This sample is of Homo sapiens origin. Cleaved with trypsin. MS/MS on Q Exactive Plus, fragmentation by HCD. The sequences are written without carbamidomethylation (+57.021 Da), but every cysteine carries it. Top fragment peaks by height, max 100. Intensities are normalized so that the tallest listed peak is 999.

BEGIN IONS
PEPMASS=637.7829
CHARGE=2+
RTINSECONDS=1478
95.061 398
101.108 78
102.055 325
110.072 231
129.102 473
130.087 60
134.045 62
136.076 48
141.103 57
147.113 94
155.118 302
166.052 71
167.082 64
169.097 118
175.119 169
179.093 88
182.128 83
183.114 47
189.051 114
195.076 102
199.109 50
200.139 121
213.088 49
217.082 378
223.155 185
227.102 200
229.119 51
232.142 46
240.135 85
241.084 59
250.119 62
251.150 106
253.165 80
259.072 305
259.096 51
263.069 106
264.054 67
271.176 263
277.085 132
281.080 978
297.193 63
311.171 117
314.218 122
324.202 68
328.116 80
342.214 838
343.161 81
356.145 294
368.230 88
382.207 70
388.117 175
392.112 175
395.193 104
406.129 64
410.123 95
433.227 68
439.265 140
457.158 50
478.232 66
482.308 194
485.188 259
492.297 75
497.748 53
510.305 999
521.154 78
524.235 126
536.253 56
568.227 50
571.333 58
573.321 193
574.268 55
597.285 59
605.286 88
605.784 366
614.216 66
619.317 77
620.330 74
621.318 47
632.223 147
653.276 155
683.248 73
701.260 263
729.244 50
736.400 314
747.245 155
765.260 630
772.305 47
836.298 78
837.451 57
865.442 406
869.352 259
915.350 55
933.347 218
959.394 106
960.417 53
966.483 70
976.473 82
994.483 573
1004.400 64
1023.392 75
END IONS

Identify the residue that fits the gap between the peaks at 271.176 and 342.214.
The step is 71.038; alanine (A) has residue mass 71.037 and matches it.

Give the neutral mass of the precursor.
Multiplying (m/z − 1.00728) by 2 gives a neutral mass of 1273.551 Da.

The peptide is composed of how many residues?
12 residues.

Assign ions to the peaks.
a1 (101.108); imm E (102.055); y1 (134.045); int(AP-CO) (141.103); int(AP) (169.097); b2-H2O (182.128); b2-NH3 (183.114); int(PE-CO) (199.109); b2 (200.139); y2-CH4SO (217.082); int(PE) (227.102); int(AAP) (240.135); b3-H2O (253.165); int(EM[Oxidation]-H2O) (259.072); y2-H2O (263.069); b3 (271.176); int(EM[Oxidation]) (277.085); y2 (281.080); int(AAAP) (311.171); a4 (314.218); b4-H2O (324.202); b4 (342.214); int(PEE) (356.145); int(EEM[Oxidation]-H2O) (388.117); y3-H2O (392.112); int(PAPE) (395.193); int(EEM[Oxidation]) (406.129); y3 (410.123); b9++ (433.227); b5 (439.265); a6 (482.308); int(PEEE) (485.188); b6-H2O (492.297); b10++ (497.748); b6 (510.305); y4-H2O (521.154); int(PAPEE) (524.235); p-CH4SO++ (605.784); int(PEEEM[Oxidation]) (632.223); int(PAPEEE) (653.276); y6-CH4SO (701.260); b8 (736.400); y6-H2O (747.245); y6 (765.260); y7 (836.298); a9 (837.451); b9 (865.442); y8-CH4SO (869.352); y8-H2O (915.350); y8 (933.347); a10 (966.483); b10-H2O (976.473); b10 (994.483); y9 (1004.400)

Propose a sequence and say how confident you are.
- KAAAPAPEEEM[Oxidation]D [99%]

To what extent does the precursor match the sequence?
The expected m/z is 637.7821, making the error +1.3 ppm.

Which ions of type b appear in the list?
b2, b3, b4, b5, b6, b8, b9 and b10.

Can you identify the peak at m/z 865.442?
The peak at m/z 865.442 comes from b9, that is, the first 9 residues (KAAAPAPEE), charge 1+.